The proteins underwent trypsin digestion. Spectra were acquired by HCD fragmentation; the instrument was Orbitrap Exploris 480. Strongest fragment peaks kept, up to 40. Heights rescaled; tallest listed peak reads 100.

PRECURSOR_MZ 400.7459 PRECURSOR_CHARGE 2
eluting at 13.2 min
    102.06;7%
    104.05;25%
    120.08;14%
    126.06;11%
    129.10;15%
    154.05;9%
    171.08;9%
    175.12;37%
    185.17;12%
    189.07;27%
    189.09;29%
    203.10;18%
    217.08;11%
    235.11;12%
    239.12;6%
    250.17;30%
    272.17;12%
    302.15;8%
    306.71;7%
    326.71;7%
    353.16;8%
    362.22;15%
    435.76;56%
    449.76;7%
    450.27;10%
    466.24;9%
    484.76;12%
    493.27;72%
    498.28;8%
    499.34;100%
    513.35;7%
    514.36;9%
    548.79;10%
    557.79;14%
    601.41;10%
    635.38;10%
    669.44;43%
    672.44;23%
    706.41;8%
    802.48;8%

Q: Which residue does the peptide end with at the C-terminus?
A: That is arginine (R).

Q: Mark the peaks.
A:
y1: 175.12
y4: 499.34
y4^2+: 250.17
y5^2+: 306.71
y6: 669.44
b2: 189.07
b3: 302.15
b5: 498.28
y6-NH3^2+: 326.71
imm M: 104.05

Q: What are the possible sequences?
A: MGLPVKR (0.95)

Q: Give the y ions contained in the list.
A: y1, y4, y5 and y6.

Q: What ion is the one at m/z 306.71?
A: The m/z 306.71 peak is y5^2+, meaning the last 5 residues (LPVKR), charge 2+.

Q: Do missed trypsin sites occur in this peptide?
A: 1 in total, after K6.

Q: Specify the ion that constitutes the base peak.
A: That peak, m/z 499.34, is y4: the last 4 residues (PVKR), charge 1+.